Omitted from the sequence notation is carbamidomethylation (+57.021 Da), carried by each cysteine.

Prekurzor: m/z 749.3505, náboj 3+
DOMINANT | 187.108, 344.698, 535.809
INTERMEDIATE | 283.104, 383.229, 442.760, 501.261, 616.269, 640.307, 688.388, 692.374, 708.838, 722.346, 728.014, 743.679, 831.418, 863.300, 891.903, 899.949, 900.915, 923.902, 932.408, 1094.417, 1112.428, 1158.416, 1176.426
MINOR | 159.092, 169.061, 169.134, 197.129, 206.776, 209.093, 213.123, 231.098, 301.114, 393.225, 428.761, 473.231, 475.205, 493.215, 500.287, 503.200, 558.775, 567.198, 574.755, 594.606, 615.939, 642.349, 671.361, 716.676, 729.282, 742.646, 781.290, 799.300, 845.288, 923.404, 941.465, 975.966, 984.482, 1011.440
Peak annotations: 187.108 = y2+ +PA | 383.229 = y4+ +PV | 535.809 = y9++ | 692.374 = y12++ +TPD | 831.418 = y14++ +YD | 899.949 = y15++ +H | 301.114 = b3+ +EGN | 863.300 = b7+ | 1176.426 = b10+ +TPD | 932.408 = b15++ | 169.061 = b2-H2O+ | 283.104 = b3-H2O+ | 567.198 = b5-H2O+ | 799.300 = b7-CH4SO+ | 845.288 = b7-H2O+ | 1112.428 = b10-CH4SO+ | 1158.416 = b10-H2O+ | 923.404 = b15-H2O++ | 923.902 = b15-NH3++ | 728.014 = precursor-CH4SO+++ | 743.679 = precursor-NH3+++ | 169.134 = internal PV-CO | 197.129 = internal PV
Proposed sequence: EGNM[+15.9949]HYDTPDIRRFDPVPA
Match probability: 0.90
Formula: C97H144N28O32S
Precursor mass error: +3.3 ppm
Matched intensity: 60%
Cleavages seen: 7 of 18
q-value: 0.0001
Source protein: Neuropilin-2 (Nrp2, O35375)
Organism: Mus musculus
Neutral mass: 2245.030 Da
Order taken from the database: E1-N3, Y6-D7, T8-D10, I11-D15, P16-V17, P18-A19

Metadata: Digestion: none; peptides measured without protease treatment. MS/MS acquired on Q Exactive.